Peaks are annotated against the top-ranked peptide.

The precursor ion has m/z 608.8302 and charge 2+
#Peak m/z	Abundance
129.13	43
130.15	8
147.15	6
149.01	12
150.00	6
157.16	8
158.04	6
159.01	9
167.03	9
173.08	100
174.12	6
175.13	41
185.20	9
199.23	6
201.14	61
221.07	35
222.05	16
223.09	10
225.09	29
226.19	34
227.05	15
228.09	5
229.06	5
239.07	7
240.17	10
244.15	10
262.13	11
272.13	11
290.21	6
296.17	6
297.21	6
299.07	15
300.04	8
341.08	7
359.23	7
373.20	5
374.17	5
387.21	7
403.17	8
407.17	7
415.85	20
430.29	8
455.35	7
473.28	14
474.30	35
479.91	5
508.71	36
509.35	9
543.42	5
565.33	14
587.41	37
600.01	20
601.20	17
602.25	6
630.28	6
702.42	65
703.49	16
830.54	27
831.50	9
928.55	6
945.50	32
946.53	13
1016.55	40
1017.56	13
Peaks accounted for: 175.13 (y1 +R), 290.21 (y2 +D), 403.17 (y3 +L), 474.30 (y4 +A), 587.41 (y5 +I), 702.42 (y6 +D), 830.54 (y7 +K), 415.85 (y7²⁺), 945.50 (y8 +D), 473.28 (y8²⁺), 1016.55 (y9 +A), 508.71 (y9²⁺), 565.33 (y10²⁺ +L), 201.14 (b2 +SL), 387.21 (b4 +AD), 630.28 (b6 +KD), 157.16 (y1-H2O), 928.55 (y8-NH3), 173.08 (a2), 244.15 (a3), 359.23 (a4), 272.13 (b3 or y2-H2O), 600.01 (precursor-H2O²⁺), 703.49 (y6 isotope), 831.50 (y7 isotope), 946.53 (y8 isotope), 1017.56 (y9 isotope)
Proposed sequence: SLADKDIALDR, very high
Modifications: none; Elemental formula: C51H89N15O19; Share of listed intensity explained: 61%; Cleavages seen: 10 of 10; Protein: Glycine dehydrogenase (decarboxylating) (gcvP, A0QYF7); Species: Mycolicibacterium smegmatis; Observed mass: 1215.646 Da

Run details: The specimen is from Mycolicibacterium smegmatis. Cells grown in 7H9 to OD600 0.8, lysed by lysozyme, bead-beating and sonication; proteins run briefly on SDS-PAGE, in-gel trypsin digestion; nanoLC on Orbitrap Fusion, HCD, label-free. Conditions of this sample: material: whole cells; medium: Middlebrook 7H9; time: mid-exponential phase (OD600 0.8); genotype: nagA deletion mutant. Peptides were produced with trypsin as the protease. MS/MS acquired on Orbitrap Fusion. Fragment m/z values are accurate only to about 0.5.